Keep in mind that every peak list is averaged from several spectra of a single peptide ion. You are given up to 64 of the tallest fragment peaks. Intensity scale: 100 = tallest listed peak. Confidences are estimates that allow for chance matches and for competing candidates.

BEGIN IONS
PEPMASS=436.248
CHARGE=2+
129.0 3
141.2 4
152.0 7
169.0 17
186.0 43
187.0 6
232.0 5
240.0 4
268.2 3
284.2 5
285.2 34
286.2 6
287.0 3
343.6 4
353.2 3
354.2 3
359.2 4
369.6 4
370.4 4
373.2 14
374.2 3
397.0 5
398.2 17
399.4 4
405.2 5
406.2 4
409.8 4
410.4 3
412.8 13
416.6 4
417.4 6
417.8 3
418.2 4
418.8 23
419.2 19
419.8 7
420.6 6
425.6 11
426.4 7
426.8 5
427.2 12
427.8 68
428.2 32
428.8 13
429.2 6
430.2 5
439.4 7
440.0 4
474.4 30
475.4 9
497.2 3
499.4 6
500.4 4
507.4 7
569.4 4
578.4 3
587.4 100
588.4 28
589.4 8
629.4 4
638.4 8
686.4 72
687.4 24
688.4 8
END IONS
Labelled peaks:
169.0  b2-NH3
186.0  b2
268.2  b3-NH3
285.2  b3
373.2  y3
374.2  y3 isotope
398.2  b4
399.4  b4 isotope
427.2  p-H2O++
428.2  p-NH3++
474.4  y4
475.4  y4 isotope
499.4  b5
569.4  y5-H2O
578.4  b6-H2O
587.4  y5
588.4  y5 isotope
686.4  y6
687.4  y6 isotope
Rank 1: GQVITPEK - 95%
PTMs: none
Formula: C38H66N10O13
Monoisotopic mass: 870.4811 Da
Intensity explained: 57%
Cleavages seen: 4 of 7

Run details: Organism: Danio rerio. The peptide ions were fragmented by CID. Fragment tolerance: 0.5 m/z.